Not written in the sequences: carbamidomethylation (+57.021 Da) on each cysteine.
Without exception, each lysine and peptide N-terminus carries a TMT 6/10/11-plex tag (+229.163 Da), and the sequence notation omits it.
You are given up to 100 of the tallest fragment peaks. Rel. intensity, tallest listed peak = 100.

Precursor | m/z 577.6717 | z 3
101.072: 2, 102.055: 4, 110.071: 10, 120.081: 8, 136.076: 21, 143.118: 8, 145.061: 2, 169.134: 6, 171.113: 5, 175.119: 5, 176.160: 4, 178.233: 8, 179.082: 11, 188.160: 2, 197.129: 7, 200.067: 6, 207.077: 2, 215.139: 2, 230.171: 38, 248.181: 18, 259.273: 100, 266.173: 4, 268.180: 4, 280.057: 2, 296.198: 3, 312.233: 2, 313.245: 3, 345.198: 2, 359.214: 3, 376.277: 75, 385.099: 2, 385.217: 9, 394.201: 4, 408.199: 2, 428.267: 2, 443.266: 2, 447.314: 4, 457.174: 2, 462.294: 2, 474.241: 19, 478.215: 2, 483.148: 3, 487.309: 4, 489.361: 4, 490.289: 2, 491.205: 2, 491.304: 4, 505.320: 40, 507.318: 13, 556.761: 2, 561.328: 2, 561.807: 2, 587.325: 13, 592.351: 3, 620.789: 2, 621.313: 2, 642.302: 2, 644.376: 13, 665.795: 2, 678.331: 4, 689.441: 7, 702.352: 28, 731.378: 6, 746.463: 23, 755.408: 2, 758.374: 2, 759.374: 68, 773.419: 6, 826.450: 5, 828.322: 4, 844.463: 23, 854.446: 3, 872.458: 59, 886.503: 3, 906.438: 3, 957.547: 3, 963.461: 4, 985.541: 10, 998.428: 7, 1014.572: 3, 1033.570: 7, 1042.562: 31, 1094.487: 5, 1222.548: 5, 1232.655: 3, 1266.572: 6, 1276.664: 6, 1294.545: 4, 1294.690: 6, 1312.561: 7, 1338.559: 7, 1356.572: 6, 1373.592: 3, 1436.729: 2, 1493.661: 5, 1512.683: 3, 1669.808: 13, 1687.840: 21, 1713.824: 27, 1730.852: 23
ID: EDLN(+0.98)GLLGLAEK
Probability: 0.99
Not ruled out: none
Calculated monoisotopic mass: 1729.9868 Da; Cleavages seen: 10 of 11; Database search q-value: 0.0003; From protein: Ribonuclease PH (rph, P28619); Position in protein: 213-224; Neutral mass: 1729.993 Da; Residues the ladder does not order: L9-A10
Fragment matches: {"102.055": "E immonium", "230.171": "cleaved tag", "359.214": "b1", "376.277": "y1", "474.241": "b2", "487.309": "y2-18", "505.320": "y2", "587.325": "b3", "689.441": "y4", "702.352": "b4", "731.378": "a5", "746.463": "y5", "759.374": "b5", "844.463": "a6", "854.446": "b6-18", "872.458": "b6", "957.547": "a7", "985.541": "b7", "1014.572": "a8", "1042.562": "b8"}

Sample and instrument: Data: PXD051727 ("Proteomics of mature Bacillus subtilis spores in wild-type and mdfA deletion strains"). Sample organism: Bacillus subtilis PY79. Sample details: strain: PY79; material: mature spores; extract: high pH reversed-phase peptide fraction; fraction: 2. The proteins were cleaved with trypsin. These spectra were measured on Orbitrap Fusion.